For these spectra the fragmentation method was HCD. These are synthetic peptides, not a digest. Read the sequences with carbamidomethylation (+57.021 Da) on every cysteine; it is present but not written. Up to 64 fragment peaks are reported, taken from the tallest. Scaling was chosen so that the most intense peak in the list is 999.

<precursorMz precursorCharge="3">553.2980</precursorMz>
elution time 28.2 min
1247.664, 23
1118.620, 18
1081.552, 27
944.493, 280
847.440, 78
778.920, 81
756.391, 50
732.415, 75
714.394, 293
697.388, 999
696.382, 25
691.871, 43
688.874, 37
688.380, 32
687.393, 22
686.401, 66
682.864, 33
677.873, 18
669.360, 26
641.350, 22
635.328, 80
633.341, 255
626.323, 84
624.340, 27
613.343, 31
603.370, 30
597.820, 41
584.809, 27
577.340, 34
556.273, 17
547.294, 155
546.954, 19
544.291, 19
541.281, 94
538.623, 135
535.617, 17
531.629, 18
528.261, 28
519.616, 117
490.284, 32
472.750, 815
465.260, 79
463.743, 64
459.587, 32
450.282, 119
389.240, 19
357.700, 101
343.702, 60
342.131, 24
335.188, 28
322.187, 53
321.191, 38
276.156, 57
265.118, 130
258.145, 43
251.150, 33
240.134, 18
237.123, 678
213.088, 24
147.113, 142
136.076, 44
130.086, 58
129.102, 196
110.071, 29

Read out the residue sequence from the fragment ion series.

The precursor, m/z 553.2980 with charge state 3+, has neutral mass 1656.872 Da.

y ladder, read from the C-terminal end, beginning with water plus a proton (19.018):
y1 147.113: +128.095 = K
y2 276.156: +129.043 = E
y3 389.240: +113.084 = L/I
y4 490.284: +101.044 = T
y5 603.370: +113.086 = L/I
y6 732.415: +129.045 = E
y7 847.440: +115.025 = D
y8 944.493: +97.053 = P
y9 1081.552: +137.059 = H
Last y ion to MH+: 576.33 = a gap, not read here

b series, N-terminal end first, starting from the mass of a proton (1.007):
b2 265.118: +264.111 = a gap that may be T + Y (this step gives no order)
b ion 577.340: +312.222 = a mass that would fit R + R
b ion 714.394: +137.054 = H

The steps fix [264.111 Da][312.222 Da]HPDELTLEK, where a mass stands for residues that they leave open. Any L could be I.

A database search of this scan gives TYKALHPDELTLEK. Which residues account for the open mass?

- TY: calculated 264.111, observed 264.111
- KAL: calculated 312.216, observed 312.222
The whole peptide comes to 1656.872 Da, against 1656.872 measured.

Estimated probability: 0.99
Labelled peaks:
147.113 y1 +K
276.156 y2 +E
389.240 y3 +L
490.284 y4 +T
603.370 y5 +L
732.415 y6 +E
847.440 y7 +D
944.493 y8 +P
472.750 y8++
1081.552 y9 +H
541.281 y9++
597.820 y10++ +L
633.341 y11++ +A
697.388 y12++ +K
465.260 y12+++
778.920 y13++ +Y
519.616 y13+++
265.118 b2 +TY
577.340 b5 +KAL
714.394 b6 +H
357.700 b6++
463.743 b8++ +PD
528.261 b9++ +E
584.809 b10++ +L
635.328 b11++ +T
691.871 b12++ +L
756.391 b13++ +E
129.102 y1-H2O
130.086 y1-NH3
258.145 y2-H2O
1247.664 y11-H2O
624.340 y11-H2O++
688.380 y12-H2O++
688.874 y12-NH3++
696.382 b6-H2O
626.323 b11-H2O++
682.864 b12-H2O++
237.123 a2
686.401 a6
547.294 precursor-H2O+++
213.088 int PD
251.150 int LH
322.187 int ALH
342.131 int PDE
450.282 int KALH
110.071 imm H
136.076 imm Y